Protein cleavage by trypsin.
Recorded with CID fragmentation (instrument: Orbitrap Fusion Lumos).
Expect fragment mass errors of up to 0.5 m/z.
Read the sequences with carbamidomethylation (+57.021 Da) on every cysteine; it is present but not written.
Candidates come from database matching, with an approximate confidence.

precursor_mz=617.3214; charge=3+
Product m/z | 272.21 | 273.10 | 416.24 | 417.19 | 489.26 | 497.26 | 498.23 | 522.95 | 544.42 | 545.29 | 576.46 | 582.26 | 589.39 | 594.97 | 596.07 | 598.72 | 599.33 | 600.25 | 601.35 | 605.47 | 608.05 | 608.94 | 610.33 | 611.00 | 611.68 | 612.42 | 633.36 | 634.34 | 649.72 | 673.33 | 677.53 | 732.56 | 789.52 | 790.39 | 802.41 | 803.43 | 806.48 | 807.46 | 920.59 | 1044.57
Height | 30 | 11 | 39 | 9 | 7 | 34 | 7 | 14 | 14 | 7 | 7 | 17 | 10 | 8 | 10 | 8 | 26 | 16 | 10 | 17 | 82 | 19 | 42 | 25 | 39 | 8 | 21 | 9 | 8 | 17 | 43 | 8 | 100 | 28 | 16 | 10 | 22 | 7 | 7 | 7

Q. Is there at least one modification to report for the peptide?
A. No, none.

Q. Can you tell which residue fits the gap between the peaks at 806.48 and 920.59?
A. A residue mass of 114.04, that of asparagine (N), matches the observed gap of 114.11.

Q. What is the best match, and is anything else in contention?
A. RGAPDLPVNQEEKPGSR
Confidence in the match: 99%
Other possibilities: none close

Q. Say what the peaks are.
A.
416.24 y4
417.19 y4+i
497.26 b5
498.23 b5+i
522.95 y9^2 or y14^3
544.42 y5
589.39 b11^2
610.33 b6
611.68 precursor-H2O^3
673.33 y6
677.53 y12^2
802.41 y7
803.43 y7+i
806.48 b8
807.46 b8+i
920.59 b9
1044.57 y9

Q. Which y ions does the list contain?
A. y4, y5, y6, y7, y9 and y12.

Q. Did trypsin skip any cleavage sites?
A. 1, namely after R1.

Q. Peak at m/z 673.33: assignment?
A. The signal at m/z 673.33 is annotated y6: the last 6 residues (EKPGSR), charge 1+.

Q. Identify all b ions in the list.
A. b5, b6, b8, b9 and b11.